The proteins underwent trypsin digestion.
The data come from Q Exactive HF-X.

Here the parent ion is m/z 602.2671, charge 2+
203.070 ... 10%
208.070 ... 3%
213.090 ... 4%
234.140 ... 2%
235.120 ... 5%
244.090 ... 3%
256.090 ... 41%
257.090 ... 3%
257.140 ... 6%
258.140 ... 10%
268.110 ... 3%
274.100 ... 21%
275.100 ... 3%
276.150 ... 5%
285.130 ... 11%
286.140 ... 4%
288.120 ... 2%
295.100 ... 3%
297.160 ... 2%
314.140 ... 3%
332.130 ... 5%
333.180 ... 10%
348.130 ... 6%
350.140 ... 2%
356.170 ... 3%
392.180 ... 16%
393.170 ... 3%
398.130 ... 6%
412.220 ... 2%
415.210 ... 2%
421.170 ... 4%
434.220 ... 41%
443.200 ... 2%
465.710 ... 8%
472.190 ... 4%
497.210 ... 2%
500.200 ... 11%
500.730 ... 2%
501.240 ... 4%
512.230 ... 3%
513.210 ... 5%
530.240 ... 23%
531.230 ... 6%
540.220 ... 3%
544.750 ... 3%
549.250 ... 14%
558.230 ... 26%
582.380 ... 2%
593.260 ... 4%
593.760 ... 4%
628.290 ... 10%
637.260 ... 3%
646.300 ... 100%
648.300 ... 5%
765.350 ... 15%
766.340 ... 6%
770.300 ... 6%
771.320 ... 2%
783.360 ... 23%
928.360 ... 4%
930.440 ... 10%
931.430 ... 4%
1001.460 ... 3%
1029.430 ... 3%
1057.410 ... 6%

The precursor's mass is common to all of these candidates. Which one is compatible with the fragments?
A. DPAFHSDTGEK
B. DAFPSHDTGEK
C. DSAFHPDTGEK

Answer: C

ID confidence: confident
Labelled peaks:
b2: 203.070
b3-H2O: 256.090
y2-H2O: 258.140
b3: 274.100
y2: 276.150
y3: 333.180
int(AFH): 356.170
y7 2+: 392.180
b4: 421.170
y4: 434.220
int(SAFH): 443.200
y8 2+: 465.710
int(FHPD): 497.210
y9 2+: 501.240
y5-H2O: 531.230
b5-H2O: 540.220
y10 2+: 544.750
y5: 549.250
b5: 558.230
prec-H2O 2+: 593.260
prec-NH3 2+: 593.760
y6-H2O: 628.290
b6-H2O: 637.260
y6: 646.300
y7-H2O: 765.350
y7-NH3: 766.340
b7: 770.300
y7: 783.360
b9: 928.360
y8: 930.440
y9: 1001.460
b10: 1057.410